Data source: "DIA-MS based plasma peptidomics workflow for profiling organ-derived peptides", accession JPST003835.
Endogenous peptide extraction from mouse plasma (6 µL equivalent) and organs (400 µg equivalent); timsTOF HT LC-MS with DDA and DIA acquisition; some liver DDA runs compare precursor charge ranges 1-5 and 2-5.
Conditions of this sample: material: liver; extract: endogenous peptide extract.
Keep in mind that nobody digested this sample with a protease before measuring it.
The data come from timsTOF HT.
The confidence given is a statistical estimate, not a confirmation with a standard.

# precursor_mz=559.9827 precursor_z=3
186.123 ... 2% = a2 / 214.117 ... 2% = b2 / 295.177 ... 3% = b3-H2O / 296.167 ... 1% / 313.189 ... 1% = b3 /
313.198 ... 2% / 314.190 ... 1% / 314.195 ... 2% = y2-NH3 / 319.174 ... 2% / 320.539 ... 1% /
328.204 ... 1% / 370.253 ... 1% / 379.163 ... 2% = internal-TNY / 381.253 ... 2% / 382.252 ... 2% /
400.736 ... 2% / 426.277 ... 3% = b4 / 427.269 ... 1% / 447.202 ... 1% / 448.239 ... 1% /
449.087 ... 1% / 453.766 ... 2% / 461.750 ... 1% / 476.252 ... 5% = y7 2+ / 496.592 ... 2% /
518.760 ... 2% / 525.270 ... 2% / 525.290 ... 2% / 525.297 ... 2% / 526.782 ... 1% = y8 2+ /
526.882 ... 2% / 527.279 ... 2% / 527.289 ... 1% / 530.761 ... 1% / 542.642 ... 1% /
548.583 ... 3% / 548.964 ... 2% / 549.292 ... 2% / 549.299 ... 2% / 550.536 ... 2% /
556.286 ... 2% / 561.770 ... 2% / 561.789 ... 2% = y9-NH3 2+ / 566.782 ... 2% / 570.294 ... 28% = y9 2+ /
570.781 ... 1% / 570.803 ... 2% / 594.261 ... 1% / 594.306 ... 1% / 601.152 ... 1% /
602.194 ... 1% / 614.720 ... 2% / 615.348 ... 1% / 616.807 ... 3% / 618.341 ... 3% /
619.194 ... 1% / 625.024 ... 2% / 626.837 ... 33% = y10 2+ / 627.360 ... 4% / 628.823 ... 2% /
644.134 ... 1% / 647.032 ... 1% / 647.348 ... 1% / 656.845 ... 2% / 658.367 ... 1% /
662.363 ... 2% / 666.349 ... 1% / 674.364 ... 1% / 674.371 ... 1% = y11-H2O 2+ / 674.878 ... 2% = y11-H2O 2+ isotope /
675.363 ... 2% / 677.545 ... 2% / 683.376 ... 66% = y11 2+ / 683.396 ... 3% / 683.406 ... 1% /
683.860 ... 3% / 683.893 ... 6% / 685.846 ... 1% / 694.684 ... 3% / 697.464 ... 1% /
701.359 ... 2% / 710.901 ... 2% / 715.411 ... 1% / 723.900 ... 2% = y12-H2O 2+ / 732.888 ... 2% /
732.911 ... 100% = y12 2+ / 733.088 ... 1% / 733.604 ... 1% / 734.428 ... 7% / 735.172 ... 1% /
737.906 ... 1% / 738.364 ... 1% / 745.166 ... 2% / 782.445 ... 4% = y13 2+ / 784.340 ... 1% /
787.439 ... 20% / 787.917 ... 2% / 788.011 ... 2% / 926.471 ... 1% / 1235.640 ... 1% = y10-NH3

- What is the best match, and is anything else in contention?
  NVVLLSTNYLETRR
Chance of being right: 0.99

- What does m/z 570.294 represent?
  Identity of m/z 570.294: y9 2+ - the last 9 residues (STNYLETRR), charge 2+.